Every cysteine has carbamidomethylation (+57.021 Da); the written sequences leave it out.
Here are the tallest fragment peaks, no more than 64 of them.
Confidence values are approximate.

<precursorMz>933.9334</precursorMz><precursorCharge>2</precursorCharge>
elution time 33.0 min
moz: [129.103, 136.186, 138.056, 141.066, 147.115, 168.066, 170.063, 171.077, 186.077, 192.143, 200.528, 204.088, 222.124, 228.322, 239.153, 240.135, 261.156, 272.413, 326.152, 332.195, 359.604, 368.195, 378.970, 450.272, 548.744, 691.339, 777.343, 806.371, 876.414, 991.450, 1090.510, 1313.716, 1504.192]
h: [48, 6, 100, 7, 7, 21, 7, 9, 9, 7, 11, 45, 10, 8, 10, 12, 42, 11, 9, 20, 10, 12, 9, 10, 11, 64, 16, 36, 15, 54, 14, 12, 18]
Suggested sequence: KQEEFDVANN(deam)GSSQANK, 90%
PTMs: deamidation on N10 | Chemical formula: C76H119N23O32 | Precursor mass error: +7.0 ppm | Explained intensity: 52% | Cleavages seen: 7 of 16 | Source protein: Tripeptidyl-peptidase 2 (TPP2, P29144) | Protein's organism: Homo sapiens
What each peak is:
- y7, 691.34
- y10, 991.45
- y1-H2O, 129.10
- y2, 261.16
- y8, 806.37
- y3, 332.20
- b6, 777.34
- b7, 876.41
- y11, 1090.51
- b2-NH3, 240.14
- b3-H2O, 368.20
- b2-H2O, 239.15
- y1, 147.12

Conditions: This sample is of Homo sapiens origin. Recorded for this sample: material: colon mucosa biopsy (sigmoid); clinical group: healthy control; method: nanoLC C18, Q Exactive Plus, positive DDA, label-free. Protein cleavage by trypsin. Fragmentation mode: HCD.